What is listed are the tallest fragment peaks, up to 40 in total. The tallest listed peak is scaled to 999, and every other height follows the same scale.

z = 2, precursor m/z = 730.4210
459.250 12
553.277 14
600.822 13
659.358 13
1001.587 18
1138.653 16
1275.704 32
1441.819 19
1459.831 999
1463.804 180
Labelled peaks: y8 = 1001.587, y9 +H = 1138.653, y10 +H = 1275.704, b4 = 459.250, b10^2+ = 600.822, precursor = 1459.831
Peptide: ALHHGIDLEK(hib)IK
How sure: outside chance, 35%
Other possibilities: something else (favoured, 65%)
Observed mass: 1458.827 Da

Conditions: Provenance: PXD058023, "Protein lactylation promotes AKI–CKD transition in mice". Material from Mus musculus was analysed. The sample: material: kidney. Enzymatic digestion was performed using trypsin. The data come from timsTOF Pro. Note that fragments of known charge are reported as if singly charged.